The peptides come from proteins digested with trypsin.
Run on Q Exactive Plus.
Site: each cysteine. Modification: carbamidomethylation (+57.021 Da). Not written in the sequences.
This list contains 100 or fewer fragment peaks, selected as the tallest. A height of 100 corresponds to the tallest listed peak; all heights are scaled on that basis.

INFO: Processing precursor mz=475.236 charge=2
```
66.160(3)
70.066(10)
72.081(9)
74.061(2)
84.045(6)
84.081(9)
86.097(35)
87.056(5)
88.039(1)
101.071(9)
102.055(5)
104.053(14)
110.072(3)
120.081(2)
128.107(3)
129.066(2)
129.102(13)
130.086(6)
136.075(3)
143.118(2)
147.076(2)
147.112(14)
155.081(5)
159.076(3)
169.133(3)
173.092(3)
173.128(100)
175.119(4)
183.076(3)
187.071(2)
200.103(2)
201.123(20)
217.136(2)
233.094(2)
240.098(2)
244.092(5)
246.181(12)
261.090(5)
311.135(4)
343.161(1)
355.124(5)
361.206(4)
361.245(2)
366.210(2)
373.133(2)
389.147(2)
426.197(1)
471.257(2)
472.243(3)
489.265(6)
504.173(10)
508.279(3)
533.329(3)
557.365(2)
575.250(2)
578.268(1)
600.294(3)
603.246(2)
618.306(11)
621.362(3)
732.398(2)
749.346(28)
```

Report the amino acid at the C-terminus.
That is lysine (K).

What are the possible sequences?
SLMEQDVK
Estimated confidence: confident, 99%
Other candidates: nothing close

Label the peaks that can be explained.
y1 at 147.112; y2 at 246.181; y3 at 361.206; y4 at 489.265; y5 at 618.306; y6 at 749.346; b2 at 201.123; y1-H2O at 129.102; y1-NH3 at 130.086; y4-H2O at 471.257; y4-NH3 at 472.243; y5-H2O at 600.294; a2 at 173.128; internal ME-CO at 233.094; internal QD at 244.092; internal ME at 261.090; internal QDV at 343.161; internal EQD-H2O at 355.124; internal EQD at 373.133; internal MEQ at 389.147; internal MEQD at 504.173; imm V at 72.081; imm E-H2O at 84.045; imm K-NH3 at 84.081; imm L/I at 86.097; imm D at 88.039; imm Q at 101.071; imm E at 102.055; imm M at 104.053

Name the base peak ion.
The annotation at m/z 173.128 is a2, which stands for the first 2 residues (SL), charge 1+, minus CO.

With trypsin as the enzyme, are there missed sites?
No.

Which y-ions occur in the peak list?
y1, y2, y3, y4, y5 and y6.